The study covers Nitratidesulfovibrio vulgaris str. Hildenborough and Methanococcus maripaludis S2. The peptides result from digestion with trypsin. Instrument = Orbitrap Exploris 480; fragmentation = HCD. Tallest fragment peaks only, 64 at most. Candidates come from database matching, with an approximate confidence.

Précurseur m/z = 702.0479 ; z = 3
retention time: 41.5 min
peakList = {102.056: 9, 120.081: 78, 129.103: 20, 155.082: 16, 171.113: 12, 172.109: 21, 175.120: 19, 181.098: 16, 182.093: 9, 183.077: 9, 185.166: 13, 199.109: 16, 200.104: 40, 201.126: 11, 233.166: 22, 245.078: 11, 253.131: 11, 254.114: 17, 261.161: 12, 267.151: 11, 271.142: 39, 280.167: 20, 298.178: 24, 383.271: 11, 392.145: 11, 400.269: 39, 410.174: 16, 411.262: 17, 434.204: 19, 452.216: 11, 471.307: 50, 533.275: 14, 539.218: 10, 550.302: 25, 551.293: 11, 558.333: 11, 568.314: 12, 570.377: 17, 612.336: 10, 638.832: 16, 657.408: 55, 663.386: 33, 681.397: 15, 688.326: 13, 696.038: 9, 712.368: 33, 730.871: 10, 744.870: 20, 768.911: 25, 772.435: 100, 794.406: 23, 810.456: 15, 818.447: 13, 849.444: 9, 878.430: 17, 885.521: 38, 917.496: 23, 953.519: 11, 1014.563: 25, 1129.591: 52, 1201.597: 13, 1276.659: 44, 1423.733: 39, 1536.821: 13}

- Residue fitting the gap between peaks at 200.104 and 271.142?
  For a gap of 71.038, the match is alanine (A), with residue mass 71.037.

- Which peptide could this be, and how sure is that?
  1. QAAPTVIFFDEIDSVAPKR: 99%

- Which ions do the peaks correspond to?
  [(175.120, "y1"), (400.269, "y3"), (471.307, "y4"), (570.377, "y5"), (657.408, "y6"), (772.435, "y7"), (885.521, "y8"), (1014.563, "y9"), (1129.591, "y10"), (1276.659, "y11"), (638.832, "y11²⁺"), (1423.733, "y12"), (712.368, "y12²⁺"), (1536.821, "y13"), (768.911, "y13²⁺"), (818.447, "y14²⁺"), (917.496, "y16²⁺"), (200.104, "b2"), (271.142, "b3"), (568.314, "b6"), (681.397, "b7"), (182.093, "b2-H2O"), (183.077, "b2-NH3"), (253.131, "b3-H2O"), (254.114, "b3-NH3"), (452.216, "b5-NH3"), (550.302, "b6-H2O"), (663.386, "b7-H2O"), (810.456, "b8-H2O"), (1201.597, "b11-H2O"), (172.109, "a2"), (696.038, "parent-H2O³⁺"), (171.113, "int. VA"), (181.098, "int. PT-H2O"), (199.109, "int. PT"), (201.126, "int. TV"), (233.166, "int. IF-CO"), (245.078, "int. DE"), (261.161, "int. IF"), (280.167, "int. PTV-H2O"), (298.178, "int. PTV"), (392.145, "int. FDE"), (410.174, "int. FFD"), (411.262, "int. PTVI"), (539.218, "int. FFDE"), (558.333, "int. PTVIF"), (102.056, "immonium E"), (120.081, "immonium F")]

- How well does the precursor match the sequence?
  Computed m/z 702.0406, giving +10.4 ppm error.